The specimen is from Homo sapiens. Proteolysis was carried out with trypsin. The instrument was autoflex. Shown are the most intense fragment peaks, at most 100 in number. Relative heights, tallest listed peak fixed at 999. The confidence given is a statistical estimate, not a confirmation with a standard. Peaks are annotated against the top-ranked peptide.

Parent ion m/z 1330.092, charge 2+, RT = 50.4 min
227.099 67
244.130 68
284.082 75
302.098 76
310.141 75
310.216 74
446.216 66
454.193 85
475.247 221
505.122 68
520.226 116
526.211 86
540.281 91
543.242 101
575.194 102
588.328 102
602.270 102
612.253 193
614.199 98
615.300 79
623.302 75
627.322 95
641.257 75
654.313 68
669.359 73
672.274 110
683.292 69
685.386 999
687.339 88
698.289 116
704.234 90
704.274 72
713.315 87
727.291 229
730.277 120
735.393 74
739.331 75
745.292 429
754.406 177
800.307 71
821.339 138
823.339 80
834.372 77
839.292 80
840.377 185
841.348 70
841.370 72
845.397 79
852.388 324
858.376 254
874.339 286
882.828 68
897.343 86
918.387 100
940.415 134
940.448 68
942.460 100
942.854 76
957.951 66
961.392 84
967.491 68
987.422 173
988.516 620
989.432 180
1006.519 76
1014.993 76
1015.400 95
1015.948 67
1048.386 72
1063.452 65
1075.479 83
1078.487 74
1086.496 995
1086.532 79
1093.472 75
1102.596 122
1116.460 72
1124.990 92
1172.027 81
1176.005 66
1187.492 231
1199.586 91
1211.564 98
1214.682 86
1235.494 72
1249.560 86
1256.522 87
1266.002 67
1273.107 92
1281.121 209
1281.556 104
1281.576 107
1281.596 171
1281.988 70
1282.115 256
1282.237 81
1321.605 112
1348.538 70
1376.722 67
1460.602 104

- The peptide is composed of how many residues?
  A total of 23 residues.

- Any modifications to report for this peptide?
  Yes, as follows: carbamidomethylation on C12 and phosphorylation on S17.

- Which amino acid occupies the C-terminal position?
  Lysine, K.

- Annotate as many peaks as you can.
  y(2)-H2O at 244.130; y(4) at 475.247; b(5)-NH3 at 526.211; b(5) at 543.242; y(5) at 588.328; b(6)-H2O at 612.253; y(6) at 685.386; b(7)-H2O at 727.291; b(7) at 745.292; y(7)-H3PO4 at 754.406; y(7)-H2O at 834.372; b(8)-H2O at 840.377; b(8)-NH3 at 841.348; y(7) at 852.388; b(8) at 858.376; y(16) 2+ at 957.951; b(9) at 987.422; y(9)-H3PO4 at 988.516; y(8) at 989.432; y(9) at 1086.496; b(10) at 1116.460; b(11) at 1187.492; y(10) at 1199.586; y(11)-H3PO4 at 1214.682; precursor-H3PO4 2+ at 1281.121; precursor-NH3 2+ at 1321.605; b(13) at 1460.602

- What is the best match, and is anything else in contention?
  IGNEESDLEEAC(+57.02)ILPHS(+79.97)PINVDK
P(correct): 99%

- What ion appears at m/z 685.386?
  The annotation at m/z 685.386 is y(6), which stands for the last 6 residues (PINVDK), charge 1+.